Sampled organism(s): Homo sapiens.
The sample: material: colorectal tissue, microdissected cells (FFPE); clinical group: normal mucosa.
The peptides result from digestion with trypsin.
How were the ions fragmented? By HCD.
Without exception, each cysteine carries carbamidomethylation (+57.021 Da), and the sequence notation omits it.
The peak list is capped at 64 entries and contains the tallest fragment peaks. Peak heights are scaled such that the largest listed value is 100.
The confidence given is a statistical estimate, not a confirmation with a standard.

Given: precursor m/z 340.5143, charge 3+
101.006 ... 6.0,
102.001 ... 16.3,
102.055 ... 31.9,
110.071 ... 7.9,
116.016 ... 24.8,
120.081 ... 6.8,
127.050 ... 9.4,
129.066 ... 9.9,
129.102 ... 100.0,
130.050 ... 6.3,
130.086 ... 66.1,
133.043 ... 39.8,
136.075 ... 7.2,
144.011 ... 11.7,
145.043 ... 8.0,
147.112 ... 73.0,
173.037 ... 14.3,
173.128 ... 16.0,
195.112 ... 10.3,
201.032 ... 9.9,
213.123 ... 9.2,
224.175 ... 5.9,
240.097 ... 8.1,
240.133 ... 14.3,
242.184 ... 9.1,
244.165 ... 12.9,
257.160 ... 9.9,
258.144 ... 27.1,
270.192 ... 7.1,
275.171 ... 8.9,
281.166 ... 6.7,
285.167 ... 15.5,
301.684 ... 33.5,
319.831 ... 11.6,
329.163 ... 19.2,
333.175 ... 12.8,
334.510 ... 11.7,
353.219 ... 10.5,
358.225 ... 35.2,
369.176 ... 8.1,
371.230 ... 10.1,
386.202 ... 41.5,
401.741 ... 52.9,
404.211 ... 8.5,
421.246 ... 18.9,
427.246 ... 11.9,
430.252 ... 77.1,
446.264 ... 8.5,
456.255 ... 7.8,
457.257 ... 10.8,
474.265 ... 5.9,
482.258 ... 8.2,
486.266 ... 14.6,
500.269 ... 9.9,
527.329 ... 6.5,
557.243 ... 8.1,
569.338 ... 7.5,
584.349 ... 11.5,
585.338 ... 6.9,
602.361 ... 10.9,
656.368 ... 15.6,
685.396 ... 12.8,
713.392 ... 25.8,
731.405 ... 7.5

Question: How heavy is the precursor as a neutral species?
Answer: That works out to 1018.521 Da: (m/z − 1.00728) × 3.

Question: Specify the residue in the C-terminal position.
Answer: K (lysine).

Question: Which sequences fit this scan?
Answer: {"CGSIRLGEK": 0.99}

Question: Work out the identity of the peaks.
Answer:
* 102.055 = imm(E)
* 129.102 = y(1)-H2O
* 130.086 = y(1)-NH3
* 133.043 = a(1)
* 147.112 = y(1)
* 258.144 = y(2)-H2O
* 270.192 = int IR
* 301.684 = y(5) 2+
* 333.175 = y(3)
* 334.510 = prec-H2O 3+
* 358.225 = y(6) 2+
* 401.741 = y(7) 2+
* 421.246 = y(8)-H2O 2+
* 430.252 = y(8) 2+
* 446.264 = y(4)
* 456.255 = int RLGE
* 557.243 = b(5)-NH3
* 584.349 = y(5)-H2O
* 585.338 = y(5)-NH3
* 602.361 = y(5)